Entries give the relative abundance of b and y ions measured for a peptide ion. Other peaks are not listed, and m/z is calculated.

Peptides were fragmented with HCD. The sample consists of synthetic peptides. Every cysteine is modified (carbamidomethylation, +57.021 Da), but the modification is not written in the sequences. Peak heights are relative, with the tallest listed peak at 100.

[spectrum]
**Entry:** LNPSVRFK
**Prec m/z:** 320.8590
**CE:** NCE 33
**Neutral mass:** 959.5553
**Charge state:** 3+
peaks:
147.113 ... 22 "y1";
228.134 ... 8 "b2";
294.181 ... 6 "y2";
318.695 ... 3 "y5++";
367.221 ... 16 "y6++";
450.282 ... 11 "y3";
549.351 ... 20 "y4";
636.383 ... 100 "y5";
733.436 ... 14 "y6"

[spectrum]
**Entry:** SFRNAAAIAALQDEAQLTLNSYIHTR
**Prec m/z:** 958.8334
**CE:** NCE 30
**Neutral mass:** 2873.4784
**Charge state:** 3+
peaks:
175.119 ... 15 "y1";
235.108 ... 2 "b2";
276.167 ... 20 "y2";
391.209 ... 3 "b3";
413.226 ... 46 "y3";
416.227 ... 13 "b8++";
445.728 ... 2 "y7++";
451.746 ... 31 "b9++";
487.264 ... 26 "b10++";
502.270 ... 3 "y8++";
526.310 ... 17 "y4";
543.806 ... 9 "b11++";
552.793 ... 5 "y9++";
576.289 ... 7 "b5";
609.336 ... 6 "y10++";
647.326 ... 15 "b6";
665.349 ... 11 "b13++";
689.373 ... 18 "y5";
718.363 ... 38 "b7";
729.870 ... 9 "b14++";
765.389 ... 10 "b15++";
773.405 ... 6 "y13++";
776.405 ... 28 "y6";
829.418 ... 6 "b16++";
831.447 ... 57 "b8";
885.960 ... 6 "b17++";
890.448 ... 66 "y7";
902.484 ... 45 "b9";
936.484 ... 2 "b18++";
951.489 ... 3 "y16++";
973.521 ... 79 "b10";
1003.532 ... 45 "y8";
1022.527 ... 2 "y18++";
1086.605 ... 54 "b11";
1104.580 ... 100 "y9";
1214.664 ... 18 "b12";
1217.664 ... 49 "y10";
1329.691 ... 23 "b13";
1345.722 ... 32 "y11";
1416.759 ... 20 "y12";
1458.734 ... 12 "b14";
1529.771 ... 14 "b15";
1545.802 ... 5 "y13";
1660.829 ... 8 "y14"

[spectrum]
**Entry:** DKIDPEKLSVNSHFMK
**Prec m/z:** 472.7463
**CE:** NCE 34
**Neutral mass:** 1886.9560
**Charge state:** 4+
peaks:
147.113 ... 100 "y1";
244.129 ... 26 "b2";
278.153 ... 13 "y2";
281.644 ... 6 "y4++";
325.160 ... 6 "y5++";
357.213 ... 23 "b3";
382.181 ... 6 "y6++";
397.550 ... 3 "y10+++";
425.222 ... 19 "y3";
431.716 ... 6 "y7++";
472.915 ... 72 "y12+++";
475.232 ... 16 "y8++";
488.588 ... 3 "b13+++";
511.257 ... 4 "y13+++";
513.777 ... 3 "b9++";
531.774 ... 9 "y9++";
537.611 ... 1 "b14+++";
562.281 ... 10 "y4";
563.311 ... 1 "b10++";
569.293 ... 7 "b5";
595.821 ... 13 "y10++";
649.313 ... 12 "y5";
660.342 ... 6 "y11++";
698.336 ... 10 "b6";
708.869 ... 13 "y12++";
732.378 ... 3 "b13++";
763.356 ... 16 "y6";
766.382 ... 4 "y13++";
826.430 ... 1 "b7";
862.424 ... 4 "y7";
949.456 ... 10 "y8";
1062.540 ... 4 "y9"

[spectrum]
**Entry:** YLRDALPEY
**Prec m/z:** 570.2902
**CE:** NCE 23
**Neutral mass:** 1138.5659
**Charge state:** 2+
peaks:
182.081 ... 17 "y1";
311.124 ... 1 "y2";
408.177 ... 65 "y3";
415.232 ... 15 "b7++";
479.753 ... 14 "b8++";
521.261 ... 2 "y4";
619.320 ... 3 "b5";
732.404 ... 100 "b6";
863.426 ... 3 "y7";
958.499 ... 29 "b8"

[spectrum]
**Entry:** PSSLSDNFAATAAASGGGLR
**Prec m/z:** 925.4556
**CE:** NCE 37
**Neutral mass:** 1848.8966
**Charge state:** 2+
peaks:
175.119 ... 28 "y1";
185.092 ... 22 "b2";
272.124 ... 38 "b3";
288.203 ... 3 "y2";
345.224 ... 4 "y3";
385.208 ... 9 "b4";
402.246 ... 5 "y4";
459.267 ... 12 "y5";
472.240 ... 4 "b5";
546.299 ... 16 "y6";
587.267 ... 15 "b6";
617.337 ... 23 "y7";
688.374 ... 30 "y8";
701.310 ... 3 "b7";
759.411 ... 39 "y9";
860.458 ... 55 "y10";
931.496 ... 77 "y11";
1002.533 ... 100 "y12";
1149.601 ... 48 "y13";
1263.644 ... 49 "y14";
1378.671 ... 21 "y15";
1448.665 ... 5 "b16";
1465.703 ... 43 "y16";
1578.787 ... 7 "y17";
1665.819 ... 3 "y18";
1752.851 ... 5 "y19"

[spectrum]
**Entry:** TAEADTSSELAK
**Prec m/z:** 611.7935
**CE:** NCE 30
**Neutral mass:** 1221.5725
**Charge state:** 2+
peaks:
147.113 ... 7 "y1";
173.092 ... 100 "b2";
218.150 ... 10 "y2";
302.135 ... 34 "b3";
331.234 ... 10 "y3";
368.198 ... 1 "y7++";
373.172 ... 7 "b4";
425.711 ... 1 "y8++";
460.277 ... 5 "y4";
488.199 ... 4 "b5";
525.751 ... 2 "y10++";
547.309 ... 15 "y5";
561.270 ... 2 "y11++";
589.246 ... 2 "b6";
634.341 ... 31 "y6";
735.388 ... 33 "y7";
850.415 ... 57 "y8";
921.452 ... 77 "y9";
1050.495 ... 70 "y10";
1121.532 ... 5 "y11"

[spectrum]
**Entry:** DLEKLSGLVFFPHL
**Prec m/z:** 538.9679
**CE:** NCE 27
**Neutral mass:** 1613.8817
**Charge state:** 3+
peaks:
132.102 ... 2 "y1";
229.118 ... 9 "b2";
257.145 ... 2 "y4++";
269.161 ... 25 "y2";
330.679 ... 23 "y5++";
358.161 ... 2 "b3";
366.214 ... 87 "y3";
372.200 ... 2 "b7++";
380.213 ... 12 "y6++";
428.742 ... 8 "b8++";
478.277 ... 3 "b9++";
486.256 ... 2 "b4";
513.282 ... 34 "y4";
599.340 ... 4 "b5";
629.371 ... 6 "y11++";
660.350 ... 100 "y5";
686.372 ... 2 "b6";
693.893 ... 17 "y12++";
743.393 ... 33 "b7";
759.419 ... 23 "y6";
856.477 ... 74 "b8";
955.546 ... 18 "b9";
1102.614 ... 2 "b10"

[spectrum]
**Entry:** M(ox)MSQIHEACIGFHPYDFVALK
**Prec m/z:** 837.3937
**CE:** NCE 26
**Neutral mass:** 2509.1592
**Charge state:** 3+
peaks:
147.113 ... 67 "y1";
647.335 ... 33 "y11++";
744.317 ... 33 "b6";
779.834 ... 100 "b13++";
1009.004 ... 33 "y17++";
1090.474 ... 33 "b18++";
1116.549 ... 33 "y19++";
1125.992 ... 67 "b19++"

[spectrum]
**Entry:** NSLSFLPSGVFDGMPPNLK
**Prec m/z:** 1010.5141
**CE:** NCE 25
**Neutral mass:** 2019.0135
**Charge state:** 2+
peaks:
202.082 ... 1 "b2";
315.166 ... 6 "b3";
402.198 ... 3 "b4";
471.293 ... 2 "y4";
549.267 ... 5 "b5";
568.345 ... 29 "y5";
662.351 ... 17 "b6";
679.842 ... 7 "y13++";
736.384 ... 5 "y14++";
756.407 ... 6 "y7";
853.435 ... 2 "y16++";
871.434 ... 1 "y8";
1002.525 ... 3 "b10";
1018.503 ... 7 "y9";
1174.593 ... 4 "y11";
1261.625 ... 5 "y12";
1358.677 ... 100 "y13";
1452.683 ... 5 "b14";
1471.761 ... 11 "y14";
1618.830 ... 5 "y15";
1705.862 ... 2 "y16"